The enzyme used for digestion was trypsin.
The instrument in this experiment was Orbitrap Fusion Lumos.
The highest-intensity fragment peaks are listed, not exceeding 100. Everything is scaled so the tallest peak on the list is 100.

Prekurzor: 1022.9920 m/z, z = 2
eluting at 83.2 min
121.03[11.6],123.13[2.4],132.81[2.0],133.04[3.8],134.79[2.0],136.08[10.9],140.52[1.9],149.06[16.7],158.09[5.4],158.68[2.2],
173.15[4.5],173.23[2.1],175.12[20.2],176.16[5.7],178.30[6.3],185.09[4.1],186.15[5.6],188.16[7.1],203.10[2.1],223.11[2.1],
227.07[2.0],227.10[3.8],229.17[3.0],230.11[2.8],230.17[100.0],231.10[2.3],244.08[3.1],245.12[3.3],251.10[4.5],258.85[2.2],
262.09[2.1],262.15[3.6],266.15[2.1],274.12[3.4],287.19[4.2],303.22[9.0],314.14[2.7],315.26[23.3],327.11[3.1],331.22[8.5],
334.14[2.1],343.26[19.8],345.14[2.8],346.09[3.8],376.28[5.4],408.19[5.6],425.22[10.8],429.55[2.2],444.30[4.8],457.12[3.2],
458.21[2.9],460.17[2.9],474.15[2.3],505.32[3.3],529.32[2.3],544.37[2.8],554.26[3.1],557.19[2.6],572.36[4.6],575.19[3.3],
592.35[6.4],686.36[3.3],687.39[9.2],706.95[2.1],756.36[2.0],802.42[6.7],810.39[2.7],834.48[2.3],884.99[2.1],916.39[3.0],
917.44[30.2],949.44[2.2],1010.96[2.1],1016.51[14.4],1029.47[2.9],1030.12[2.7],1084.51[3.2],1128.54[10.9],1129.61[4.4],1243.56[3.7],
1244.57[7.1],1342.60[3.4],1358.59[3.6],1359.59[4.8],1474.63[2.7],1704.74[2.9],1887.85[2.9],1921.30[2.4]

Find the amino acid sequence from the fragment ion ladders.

The 2+ precursor ion, m/z 1022.9920, has neutral mass 2043.969 Da.

With water plus a proton (19.018) as the starting point, the y ladder from the C-terminus reads:
y1 175.12: +156.10 = R
y2 262.15: +87.03 = S
y3 425.22: +163.07 = Y
y4 554.26: +129.04 = E
y6 756.36: +202.10 = possibly T + T
y7 916.39: +160.03 = C(+57.02)
y8 1029.47: +113.08 = L/I
y9 1128.54: +99.07 = V
y10 1243.56: +115.02 = D
y11 1358.59: +115.03 = D
Whole peptide (MH+) minus the last y ion: 686.39 = a gap (residues unknown)

b ladder, read from the N-terminal end, beginning with a proton (1.007):
b1 343.26: +342.25 = L/I with the terminal +229.16
b2 444.30: +101.04 = T
b3 572.36: +128.06 = Q
b4 687.39: +115.03 = D
b5 802.42: +115.03 = D
b6 917.44: +115.02 = D
b7 1016.51: +99.07 = V

Partial sequence: (tmt)-LTQDDDVLC(cam)[202.10 Da]EYSR. L = Leu or Ile.

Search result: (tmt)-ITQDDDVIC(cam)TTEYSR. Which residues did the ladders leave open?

202.10: TT, 202.095 by calculation
The whole peptide comes to 2043.962 Da, against 2043.969 measured.

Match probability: 0.99
Interpreted peaks: 175.12: y1 | 262.15: y2 | 425.22: y3 | 554.26: y4 | 756.36: y6 | 916.39: y7 | 1029.47: y8 | 1128.54: y9 | 1243.56: y10 | 1358.59: y11 | 343.26: b1 | 444.30: b2 | 572.36: b3 | 687.39: b4 | 802.42: b5 | 917.44: b6 | 1016.51: b7 | 158.09: y1-NH3 | 245.12: y2-NH3 | 408.19: y3-NH3 | 315.26: a1 | 544.37: a3 | 345.14: internal-TQD | 346.09: internal-DDD | 460.17: internal-TQDD | 474.15: internal-QDDD | 133.04: imm C(cam) | 136.08: imm Y | 230.17: cleaved tag | 1359.59: y11 M+1